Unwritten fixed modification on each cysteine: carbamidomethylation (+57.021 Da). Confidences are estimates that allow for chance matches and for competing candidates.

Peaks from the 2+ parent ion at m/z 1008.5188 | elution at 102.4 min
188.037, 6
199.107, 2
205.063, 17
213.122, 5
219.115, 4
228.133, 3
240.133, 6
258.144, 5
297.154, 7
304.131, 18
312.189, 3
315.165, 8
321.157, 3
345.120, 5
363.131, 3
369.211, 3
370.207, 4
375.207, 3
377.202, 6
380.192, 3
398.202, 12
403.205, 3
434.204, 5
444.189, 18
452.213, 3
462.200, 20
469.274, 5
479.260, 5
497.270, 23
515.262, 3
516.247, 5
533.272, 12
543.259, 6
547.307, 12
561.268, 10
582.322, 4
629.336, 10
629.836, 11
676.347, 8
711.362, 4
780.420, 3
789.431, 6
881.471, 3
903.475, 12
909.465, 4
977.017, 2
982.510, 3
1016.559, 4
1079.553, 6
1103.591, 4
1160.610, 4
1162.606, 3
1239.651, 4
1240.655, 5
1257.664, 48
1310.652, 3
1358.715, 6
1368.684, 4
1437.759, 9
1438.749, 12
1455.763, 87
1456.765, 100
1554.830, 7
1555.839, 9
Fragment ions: 377.20 = y3, 547.31 = y5, 676.35 = y6, 789.43 = y7, 903.48 = y8, 1016.56 = y9, 1103.59 = y10, 1160.61 = y11, 1257.66 = y12, 629.34 = y12(2+), 1358.72 = y13, 1455.76 = y14, 1554.83 = y15, 258.14 = b3, 315.17 = b4, 462.20 = b5, 561.27 = b6, 1239.65 = y12-18, 1437.76 = y14-18, 1438.75 = y14-17, 240.13 = b3-18, 297.15 = b4-18, 398.20 = b5-64, 444.19 = b5-18, 497.27 = b6-64, 543.26 = b6-18, 434.20 = a5, 533.27 = a6, 199.11 = int. PT, 205.06 = int. GM(+15.99), 228.13 = int. IN, 304.13 = int. VGM(+15.99), 582.32 = int. PGSINL, 629.84 = y12(2+) isotope, 1240.66 = y12-18 isotope, 1456.77 = y14 isotope, 1555.84 = y15 isotope
Top candidate: SAVGM(+15.99)VPTPGSINLEGLTEK
Estimated probability: 99%
Modifications: oxidation on M5
Elemental formula: C86H146N22O31S
Monoisotopic mass: 2015.0245 Da
Share of listed intensity explained: 84%
Bond coverage: 14 of 19
Precursor neutral mass: 2015.023 Da
Order not fixed by the main ion series: S1-V3, G16-L17, T18-K20

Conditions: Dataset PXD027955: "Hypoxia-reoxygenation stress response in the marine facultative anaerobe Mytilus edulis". Organism: Mytilus edulis. Conditions of this sample: material: digestive gland mitochondria; extract: phosphoprotein enrichment; treatment: hypoxia-reoxygenation (10 min anoxia, 15 min reoxygenation). Proteins were digested with trypsin. MS instrument: Q Exactive.